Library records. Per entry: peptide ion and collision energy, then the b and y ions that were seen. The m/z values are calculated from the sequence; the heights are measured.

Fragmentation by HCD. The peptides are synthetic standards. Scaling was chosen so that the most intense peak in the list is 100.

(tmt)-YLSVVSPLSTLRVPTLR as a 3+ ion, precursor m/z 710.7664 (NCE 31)
175.1190	100	y1
393.2336	60	b1
486.3035	20	y4
506.3176	40	b2
593.3496	20	b3
692.4180	60	b4
719.9407	20	y13++
769.4749	20	y14++
773.4637	20	b12++
791.4865	40	b5
812.9908	80	y15++
822.9979	20	b13++
869.5329	100	y16++
878.5185	60	b6
922.0482	40	b15++
978.5902	100	b16++

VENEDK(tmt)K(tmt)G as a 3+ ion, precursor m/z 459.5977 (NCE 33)
229.1183	12	b2
395.7812	20	y3++
433.2972	8	y2
517.8160	20	y5++
574.8374	100	y6++
639.3587	45	y7++

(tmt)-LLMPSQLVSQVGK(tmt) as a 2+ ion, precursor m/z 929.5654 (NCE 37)
343.2543	67	b1
376.2757	16	y1
433.2972	40	y2
456.3383	100	b2
532.3656	22	y3
587.3788	77	b3
636.3797	1	y10++
660.4242	12	y4
684.4316	2	b4
747.4562	39	y5
771.4636	5	b5
846.5247	18	y6
899.5222	17	b6
959.6087	11	y7
1012.6063	14	b7
1087.6672	5	y8
1111.6747	11	b8
1174.6993	6	y9
1198.7067	4	b9
1271.7521	48	y10
1326.7653	5	b10
1402.7926	11	y11
1425.8337	4	b11
1482.8551	1	b12
1515.8766	8	y12

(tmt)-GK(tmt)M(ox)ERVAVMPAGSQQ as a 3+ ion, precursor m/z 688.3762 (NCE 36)
147.0764	100	y1
275.1350	14	y2
287.1917	2	b1
322.7284	2	b2++
362.1670	6	y3
419.1885	4	y4
538.8180	4	b5++
587.2784	15	y6
588.3522	4	b6++
623.8707	19	b7++
644.4496	2	b2
673.4050	42	b8++
738.9252	83	b9++
787.4516	14	b10++
791.4850	47	b3
822.9702	37	b11++
851.4808	47	b12++
894.9969	30	b13++
959.0262	9	b14++

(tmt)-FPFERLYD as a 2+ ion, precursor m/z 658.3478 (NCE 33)
297.1081	21	y2
377.2386	100	b1
453.7554	42	b5++
470.2322	6	y7++
510.2974	18	b6++
566.2933	19	y4
591.8291	53	b7++
621.3598	18	b3
750.4024	18	b4
842.4043	5	y6
939.4570	82	y7

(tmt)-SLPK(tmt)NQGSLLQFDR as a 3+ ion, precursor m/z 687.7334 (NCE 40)
175.1190	100	y1
290.1459	6	y2
317.2022	83	b1
430.2863	49	b2
437.2143	9	y3
442.8021	12	b4++
499.8236	12	b5++
527.3391	2	b3
563.8528	11	b6++
565.2729	10	y4
592.3636	14	b7++
635.8796	52	b8++
692.4216	32	b9++
748.9637	12	b10++
767.9306	3	y11++
791.4410	8	y6
812.9930	6	b11++
816.4570	34	y12++
872.9990	7	y13++
878.4730	8	y7
886.5272	2	b12++
935.4945	26	y8
944.0406	11	b13++
1063.5531	12	y9
1177.5961	17	y10
1270.7520	2	b8
1631.9066	3	y12

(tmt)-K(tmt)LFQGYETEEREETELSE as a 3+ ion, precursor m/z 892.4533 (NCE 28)
148.0604	28	y1
235.0925	100	y2
294.2177	9	b1++
348.1765	19	y3
350.7597	19	b2++
424.2939	32	b3++
477.2191	2	y4
488.3232	49	b4++
516.8339	30	b5++
578.2668	4	y5
587.4281	6	b1
598.3656	32	b6++
662.8869	62	b7++
700.5121	4	b2
713.4108	19	b8++
777.9321	36	b9++
842.4534	21	b10++
847.5806	4	b3
920.5039	9	b11++
985.0252	9	b12++
992.4531	13	y8
1049.5465	13	b13++
1100.0703	11	b14++
1121.4957	13	y9
1164.5917	68	b15++
1221.1337	53	b16++
1250.5383	6	y10
1264.6497	9	b17++
1351.5859	9	y11
1480.6285	4	y12
1700.7134	4	y14

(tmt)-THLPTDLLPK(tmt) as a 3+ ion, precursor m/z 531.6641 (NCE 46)
234.6420	6	b2++
237.1679	8	y2++
291.1841	5	b3++
331.2179	30	b1
339.7104	2	b4++
376.2757	42	y1
390.2343	2	b5++
447.7478	11	b6++
468.2768	100	b2
473.3285	87	y2
563.3577	1	y8++
581.3608	48	b3
586.4125	3	y3
894.4882	5	b6

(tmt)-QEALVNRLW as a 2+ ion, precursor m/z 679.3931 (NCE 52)
205.0972	10	y1
318.1812	3	y2
358.2288	35	b1
474.2823	3	y3
487.2714	96	b2
558.3085	100	b3
588.3253	2	y4
671.3926	45	b4
687.3937	2	y5
770.4610	7	b5
871.5148	2	y7
884.5039	3	b6
1000.5574	2	y8

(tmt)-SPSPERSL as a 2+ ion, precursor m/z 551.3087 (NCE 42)
132.1019	12	y1
219.1339	20	y2
317.2022	68	b1
375.2350	30	y3
393.2112	2	y7++
414.2550	2	b2
442.2454	26	b6++
485.7614	10	b7++
501.2870	100	b3
601.3304	19	y5
688.3624	7	y6
727.3824	30	b5
785.4152	52	y7